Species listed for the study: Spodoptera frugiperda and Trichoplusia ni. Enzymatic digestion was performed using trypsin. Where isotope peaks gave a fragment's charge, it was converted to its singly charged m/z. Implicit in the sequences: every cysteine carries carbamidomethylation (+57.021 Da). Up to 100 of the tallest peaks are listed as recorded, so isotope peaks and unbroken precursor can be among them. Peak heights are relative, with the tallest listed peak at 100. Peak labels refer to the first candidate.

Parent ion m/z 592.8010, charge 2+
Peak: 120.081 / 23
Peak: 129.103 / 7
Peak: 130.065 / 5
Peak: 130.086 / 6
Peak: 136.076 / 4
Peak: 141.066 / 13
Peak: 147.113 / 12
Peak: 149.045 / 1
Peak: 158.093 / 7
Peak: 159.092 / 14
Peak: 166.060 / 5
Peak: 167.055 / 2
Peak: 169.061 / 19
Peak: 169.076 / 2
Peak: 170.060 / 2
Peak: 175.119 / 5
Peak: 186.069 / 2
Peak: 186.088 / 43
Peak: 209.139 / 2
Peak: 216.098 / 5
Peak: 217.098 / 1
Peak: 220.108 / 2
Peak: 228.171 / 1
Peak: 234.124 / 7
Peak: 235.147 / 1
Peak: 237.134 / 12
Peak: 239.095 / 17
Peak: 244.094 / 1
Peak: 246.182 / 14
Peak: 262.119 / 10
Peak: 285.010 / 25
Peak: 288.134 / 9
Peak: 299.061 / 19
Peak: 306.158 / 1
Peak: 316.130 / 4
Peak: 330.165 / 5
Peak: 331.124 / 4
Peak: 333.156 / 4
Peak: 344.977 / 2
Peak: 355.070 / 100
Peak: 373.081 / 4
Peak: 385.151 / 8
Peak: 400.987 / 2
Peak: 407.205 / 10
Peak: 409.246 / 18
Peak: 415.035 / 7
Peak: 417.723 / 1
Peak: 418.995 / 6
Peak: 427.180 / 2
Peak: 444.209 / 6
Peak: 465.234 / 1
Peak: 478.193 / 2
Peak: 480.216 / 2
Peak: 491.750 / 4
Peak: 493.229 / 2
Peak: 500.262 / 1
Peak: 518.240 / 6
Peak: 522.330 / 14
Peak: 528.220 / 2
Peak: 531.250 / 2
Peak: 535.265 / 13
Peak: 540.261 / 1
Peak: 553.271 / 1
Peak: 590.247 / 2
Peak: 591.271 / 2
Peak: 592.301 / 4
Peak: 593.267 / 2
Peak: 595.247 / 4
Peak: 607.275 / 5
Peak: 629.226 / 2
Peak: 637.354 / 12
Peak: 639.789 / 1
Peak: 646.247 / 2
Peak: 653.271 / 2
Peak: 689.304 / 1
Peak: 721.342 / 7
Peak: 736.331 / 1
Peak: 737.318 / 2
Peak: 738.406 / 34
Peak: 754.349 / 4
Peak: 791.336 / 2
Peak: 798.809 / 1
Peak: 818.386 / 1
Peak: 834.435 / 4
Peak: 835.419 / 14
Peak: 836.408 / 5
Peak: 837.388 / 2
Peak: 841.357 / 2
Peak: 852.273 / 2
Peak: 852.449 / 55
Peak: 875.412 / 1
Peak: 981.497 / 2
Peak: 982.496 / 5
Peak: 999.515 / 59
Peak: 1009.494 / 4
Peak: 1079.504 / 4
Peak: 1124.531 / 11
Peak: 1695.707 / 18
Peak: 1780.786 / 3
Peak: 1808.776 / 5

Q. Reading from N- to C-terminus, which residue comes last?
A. The residue is lysine (K).

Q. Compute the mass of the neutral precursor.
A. In daltons, 1183.587, from (m/z − 1.00728) × 2.

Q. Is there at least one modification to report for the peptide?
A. No, there is none to report.

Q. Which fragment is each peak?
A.
147.113 y1
246.182 y2
409.246 y3
522.330 y4
637.354 y5
738.406 y6
852.449 y7
999.515 y8
500.262 y8++
186.088 b2
333.156 b3
129.103 y1-H2O
130.086 y1-NH3
228.171 y2-H2O
834.435 y7-H2O
835.419 y7-NH3
417.723 y7-H2O++
981.497 y8-H2O
982.496 y8-NH3
491.750 y8-NH3++
169.061 b2-NH3
316.130 b3-NH3
646.247 b6-NH3
158.093 a2
216.098 internal NT
234.124 internal NF-CO
262.119 internal NF
330.165 internal TDL
331.124 internal NTD
444.209 internal NTDL
478.193 internal FNTD
493.229 internal TDLY
120.081 immonium F
136.076 immonium Y

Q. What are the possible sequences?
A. ANFNTDLYVK
Match confidence: 99%
Alternative assignments: none

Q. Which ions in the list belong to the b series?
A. b2 and b3.

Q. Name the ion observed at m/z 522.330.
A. What appears at m/z 522.330 is y4, namely the last 4 residues (LYVK), charge 1+.